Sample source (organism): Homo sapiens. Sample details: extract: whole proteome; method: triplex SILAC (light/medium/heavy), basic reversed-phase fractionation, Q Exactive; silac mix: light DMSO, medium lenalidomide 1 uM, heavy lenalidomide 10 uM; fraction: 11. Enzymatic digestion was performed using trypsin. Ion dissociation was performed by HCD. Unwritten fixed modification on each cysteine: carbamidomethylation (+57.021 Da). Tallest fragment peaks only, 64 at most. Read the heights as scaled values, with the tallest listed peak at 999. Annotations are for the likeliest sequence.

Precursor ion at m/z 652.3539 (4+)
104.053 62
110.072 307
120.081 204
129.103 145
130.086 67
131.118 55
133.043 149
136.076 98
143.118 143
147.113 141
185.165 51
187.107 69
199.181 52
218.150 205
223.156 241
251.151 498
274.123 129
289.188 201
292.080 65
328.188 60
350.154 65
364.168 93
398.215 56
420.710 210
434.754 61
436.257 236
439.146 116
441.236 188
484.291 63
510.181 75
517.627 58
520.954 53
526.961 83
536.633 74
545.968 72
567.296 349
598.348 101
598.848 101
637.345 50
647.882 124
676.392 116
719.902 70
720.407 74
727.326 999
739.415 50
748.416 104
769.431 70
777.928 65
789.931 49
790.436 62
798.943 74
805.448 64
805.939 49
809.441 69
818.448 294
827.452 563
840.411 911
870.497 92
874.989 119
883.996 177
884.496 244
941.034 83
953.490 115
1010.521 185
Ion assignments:
* 104.053 = imm M
* 110.072 = imm H
* 120.081 = imm F
* 129.103 = y1-H2O
* 130.086 = y1-NH3
* 133.043 = imm C(cam)
* 147.113 = y1
* 218.150 = y2
* 223.156 = a2
* 251.151 = b2
* 274.123 = internal-LC
* 289.188 = y3
* 292.080 = internal-CM
* 328.188 = internal-VLD
* 350.154 = internal-MFA
* 364.168 = y6 2+
* 398.215 = b3
* 420.710 = y7 2+
* 434.754 = b7 2+
* 436.257 = y4
* 439.146 = internal-CMF
* 484.291 = b8 2+
* 567.296 = y5
* 598.348 = b10 2+
* 598.848 = b10 2+ iso1
* 647.882 = b11 2+
* 676.392 = b12 2+
* 719.902 = b13 2+
* 720.407 = b13 2+ iso1
* 727.326 = y6
* 739.415 = b14-H2O 2+
* 748.416 = b14 2+
* 769.431 = b6
* 789.931 = b15-H2O 2+
* 790.436 = b15-NH3 2+
* 798.943 = b15 2+
* 818.448 = b16-H2O 2+
* 827.452 = b16 2+
* 840.411 = y7
* 874.989 = b17-H2O 2+
* 883.996 = b17 2+
* 884.496 = b17 2+ iso1
* 953.490 = y8
* 1010.521 = y9
Peptide: HLFKDKVVLDVGSGTGILCMFAAK (confident, 99%)
Mods: only the fixed ones
Precursor error: +4.0 ppm
From protein: Protein arginine N-methyltransferase 1 (PRMT1, Q99873)
Protein positions: 85-108
Species: Homo sapiens
Measured neutral mass: 2605.386 Da